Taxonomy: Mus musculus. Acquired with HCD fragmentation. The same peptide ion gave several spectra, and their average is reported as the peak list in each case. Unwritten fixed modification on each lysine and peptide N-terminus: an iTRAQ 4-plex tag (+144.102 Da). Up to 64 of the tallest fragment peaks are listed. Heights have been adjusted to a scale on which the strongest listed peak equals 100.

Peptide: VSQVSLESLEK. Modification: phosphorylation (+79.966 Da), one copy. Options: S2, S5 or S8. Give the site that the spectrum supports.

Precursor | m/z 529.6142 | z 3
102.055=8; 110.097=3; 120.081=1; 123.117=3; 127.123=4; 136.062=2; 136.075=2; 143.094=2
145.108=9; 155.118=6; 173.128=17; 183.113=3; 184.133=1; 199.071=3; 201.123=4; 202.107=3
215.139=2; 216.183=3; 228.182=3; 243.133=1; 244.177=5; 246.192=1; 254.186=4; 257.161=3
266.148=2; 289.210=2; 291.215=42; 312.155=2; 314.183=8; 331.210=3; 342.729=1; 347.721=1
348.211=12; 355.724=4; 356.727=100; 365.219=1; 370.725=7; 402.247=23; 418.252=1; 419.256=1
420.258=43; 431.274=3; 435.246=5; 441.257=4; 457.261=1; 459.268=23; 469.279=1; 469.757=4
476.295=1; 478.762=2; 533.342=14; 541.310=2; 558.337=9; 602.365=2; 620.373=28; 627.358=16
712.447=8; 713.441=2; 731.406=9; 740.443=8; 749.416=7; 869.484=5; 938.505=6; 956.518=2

The site is S5, and the peptide is written VSQVS[+79.9663]LESLEK. Placement on S5 fits b2 at 331.210, b3 at 459.268 and b4 at 558.337; placement on S2 does not. The observation of y4 at 620.373 and y5 at 749.416 is consistent with S5 and inconsistent with S8.

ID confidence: confident
Marked peaks: 291.215 = y1 | 420.258 = y2 | 533.342 = y3 | 620.373 = y4 | 749.416 = y5 | 244.177 = b1 | 331.210 = b2 | 459.268 = b3 | 558.337 = b4 | 402.247 = y2-H2O | 602.365 = y4-H2O | 731.406 = y5-H2O | 441.257 = b3-H2O | 541.310 = b4-NH3 | 627.358 = b5-H3PO4 | 740.443 = b6-H3PO4 | 869.484 = b7-H3PO4 | 956.518 = b8-H3PO4 | 216.183 = a1 | 431.274 = a3 | 173.128 = internal SL-CO | 183.113 = internal SL-H2O | 201.123 = internal SL | 215.139 = internal LE-CO | 243.133 = internal LE | 102.055 = imm(E) | 145.108 = cleaved tag